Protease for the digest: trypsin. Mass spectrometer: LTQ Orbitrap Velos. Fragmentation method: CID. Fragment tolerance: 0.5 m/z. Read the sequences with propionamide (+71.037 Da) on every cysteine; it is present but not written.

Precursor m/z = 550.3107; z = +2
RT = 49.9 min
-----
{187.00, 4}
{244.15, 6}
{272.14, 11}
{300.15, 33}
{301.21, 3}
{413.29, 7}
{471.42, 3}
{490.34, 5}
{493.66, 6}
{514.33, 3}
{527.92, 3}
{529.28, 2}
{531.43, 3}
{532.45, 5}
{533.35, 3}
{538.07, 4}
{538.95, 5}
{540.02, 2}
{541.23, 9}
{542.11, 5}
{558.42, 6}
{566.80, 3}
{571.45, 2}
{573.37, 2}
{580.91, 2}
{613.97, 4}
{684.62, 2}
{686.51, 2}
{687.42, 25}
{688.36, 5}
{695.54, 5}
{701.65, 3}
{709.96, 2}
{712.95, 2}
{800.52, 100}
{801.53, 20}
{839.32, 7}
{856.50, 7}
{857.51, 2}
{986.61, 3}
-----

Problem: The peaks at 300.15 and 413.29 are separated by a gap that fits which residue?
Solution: The residue mass of leucine or isoleucine (L/I) is 113.08, which matches the gap of 113.14.

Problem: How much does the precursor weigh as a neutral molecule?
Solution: 1098.607 Da, i.e. (m/z − 1.00728) × 2.

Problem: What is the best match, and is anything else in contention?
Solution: LWLESNLPK
Confidence in the match: 99%
Alternative assignments: none found

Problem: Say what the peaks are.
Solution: y7 = 800.52, b2 = 300.15, y6 = 687.42, y7 isotope = 801.53, a2 = 272.14, precursor-18^2+ = 541.23, b7 = 856.50, b3 = 413.29, y2 = 244.15, y5 = 558.42, y6 isotope = 688.36, y8 = 986.61, y4 = 471.42, a4 = 514.33, b7 isotope = 857.51

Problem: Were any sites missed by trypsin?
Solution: Zero missed sites.

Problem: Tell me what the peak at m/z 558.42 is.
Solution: m/z 558.42 represents y5, namely the last 5 residues (SNLPK), charge 1+.

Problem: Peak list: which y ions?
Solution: y2, y4, y5, y6, y7 and y8.